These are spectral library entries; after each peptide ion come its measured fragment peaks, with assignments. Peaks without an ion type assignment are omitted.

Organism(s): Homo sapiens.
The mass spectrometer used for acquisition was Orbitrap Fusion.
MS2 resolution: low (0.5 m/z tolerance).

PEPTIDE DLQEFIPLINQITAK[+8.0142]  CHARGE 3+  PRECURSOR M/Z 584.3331
155.1 (rel. 168) [y1]
201.2 (rel. 999) [a2]
211.1 (rel. 363) [b2-H2O]
226.1 (rel. 190) [y2]
229.1 (rel. 243) [b2]
327.2 (rel. 374) [y3]
339.1 (rel. 90) [b3-H2O]
422.4 (rel. 90) [b7^2 or y4-H2O]
440.3 (rel. 248) [y4]
441.3 (rel. 83) [y4 isotope]
458.2 (rel. 62) [a4]
468.2 (rel. 73) [b4-H2O]
486.3 (rel. 373) [b4]
503.3 (rel. 420) [y9^2]
568.3 (rel. 151) [y5]
569.3 (rel. 55) [y5 isotope]
605.3 (rel. 93) [a5]
633.3 (rel. 310) [b5]
634.3 (rel. 143) [b5 isotope]
682.4 (rel. 850) [y6]
683.4 (rel. 278) [y6 isotope]
728.4 (rel. 85) [b6-H2O]
746.4 (rel. 162) [b6]
747.4 (rel. 102) [b6 isotope]
795.5 (rel. 579) [y7]
796.6 (rel. 307) [y7 isotope]
908.6 (rel. 239) [y8]
909.6 (rel. 105) [y8 isotope]
1005.6 (rel. 719) [y9]
1006.6 (rel. 331) [y9 isotope]
Confidence: high